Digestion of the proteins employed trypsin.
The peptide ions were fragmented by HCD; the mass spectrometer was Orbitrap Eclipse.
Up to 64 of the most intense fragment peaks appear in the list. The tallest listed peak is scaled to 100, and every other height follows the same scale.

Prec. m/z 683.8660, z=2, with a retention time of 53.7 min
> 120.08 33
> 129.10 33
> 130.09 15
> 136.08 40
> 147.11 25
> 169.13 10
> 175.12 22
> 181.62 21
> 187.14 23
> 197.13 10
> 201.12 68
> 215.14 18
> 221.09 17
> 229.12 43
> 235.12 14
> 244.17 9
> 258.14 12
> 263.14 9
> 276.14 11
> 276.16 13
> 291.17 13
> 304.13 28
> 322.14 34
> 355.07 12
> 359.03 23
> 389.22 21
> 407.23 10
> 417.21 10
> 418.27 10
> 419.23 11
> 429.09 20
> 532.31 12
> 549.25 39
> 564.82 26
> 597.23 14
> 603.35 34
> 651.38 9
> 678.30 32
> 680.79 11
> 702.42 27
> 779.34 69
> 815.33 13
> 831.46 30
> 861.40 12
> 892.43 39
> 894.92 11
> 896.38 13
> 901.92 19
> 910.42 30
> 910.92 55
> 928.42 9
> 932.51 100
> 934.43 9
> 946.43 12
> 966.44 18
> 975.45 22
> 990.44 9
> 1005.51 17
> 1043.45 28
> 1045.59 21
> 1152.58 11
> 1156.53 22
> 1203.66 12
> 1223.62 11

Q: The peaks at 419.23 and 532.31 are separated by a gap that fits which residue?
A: The separation is 113.08, consistent with leucine or isoleucine (L/I) at residue mass 113.08.

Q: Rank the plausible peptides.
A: YGTITEVALQSGK (0.99)

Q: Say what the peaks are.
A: 147.11 is y1 +K, 291.17 is y3 +SG, 419.23 is y4 +Q, 532.31 is y5 +L, 603.35 is y6 +A, 702.42 is y7 +V, 831.46 is y8 +E, 932.51 is y9 +T, 1045.59 is y10 +I, 1203.66 is y12 +GT, 221.09 is b2 +YG, 322.14 is b3 +T, 129.10 is y1-18, 130.09 is y1-17, 407.23 is y8-18^2+, 564.82 is y11-18^2+, 304.13 is b3-18, 417.21 is b4-18, 136.08 is Imm-Y

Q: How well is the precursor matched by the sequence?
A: The calculated value is m/z 683.8643, and the resulting error is +2.5 ppm.